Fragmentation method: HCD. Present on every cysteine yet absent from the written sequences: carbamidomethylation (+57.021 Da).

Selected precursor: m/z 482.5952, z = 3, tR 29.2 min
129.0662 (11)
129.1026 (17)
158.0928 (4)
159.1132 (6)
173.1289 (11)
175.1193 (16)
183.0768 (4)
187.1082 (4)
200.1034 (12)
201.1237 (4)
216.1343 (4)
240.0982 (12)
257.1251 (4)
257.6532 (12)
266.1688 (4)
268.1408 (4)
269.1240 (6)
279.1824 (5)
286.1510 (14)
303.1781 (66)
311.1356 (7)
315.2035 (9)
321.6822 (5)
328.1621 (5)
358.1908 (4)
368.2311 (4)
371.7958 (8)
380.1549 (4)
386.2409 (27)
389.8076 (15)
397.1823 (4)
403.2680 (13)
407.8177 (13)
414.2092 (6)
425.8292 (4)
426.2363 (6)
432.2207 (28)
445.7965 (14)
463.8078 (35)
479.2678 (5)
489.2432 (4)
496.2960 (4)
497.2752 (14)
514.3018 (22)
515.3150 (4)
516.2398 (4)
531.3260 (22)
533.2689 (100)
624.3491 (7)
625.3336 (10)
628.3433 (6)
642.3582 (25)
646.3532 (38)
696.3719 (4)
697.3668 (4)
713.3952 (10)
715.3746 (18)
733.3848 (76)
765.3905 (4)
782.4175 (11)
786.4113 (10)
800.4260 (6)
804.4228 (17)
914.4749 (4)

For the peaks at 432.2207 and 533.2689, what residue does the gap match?
It works out to 101.0482, which fits threonine (T) (residue mass 101.0477).

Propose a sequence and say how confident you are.
KSVAQQASLTEQR, 0.99

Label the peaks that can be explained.
158.0928: y1-NH3 | 159.1132: internal SV-CO | 173.1289: internal SL-CO | 175.1193: y1 | 187.1082: internal SV | 200.1034: internal AQ | 201.1237: internal SL | 216.1343: b2 | 257.1251: internal QQ | 257.6532: b5++ | 286.1510: y2-NH3 | 303.1781: y2 | 315.2035: b3 | 321.6822: b6++ | 328.1621: internal AQQ | 358.1908: y6-H2O++ | 368.2311: b4-H2O | 386.2409: b4 | 414.2092: y3-H2O | 432.2207: y3 | 497.2752: b5-NH3 | 514.3018: b5 | 516.2398: y4-NH3 | 533.2689: y4 | 624.3491: b6-H2O | 625.3336: b6-NH3 | 628.3433: y5-H2O | 642.3582: b6 | 646.3532: y5 | 696.3719: b7-NH3 | 713.3952: b7 | 715.3746: y6-H2O | 733.3848: y6 | 782.4175: b8-H2O | 786.4113: y7-H2O | 800.4260: b8 | 804.4228: y7 | 914.4749: y8-H2O

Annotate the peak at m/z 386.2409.
Identity of m/z 386.2409: b4 - the first 4 residues (KSVA), charge 1+.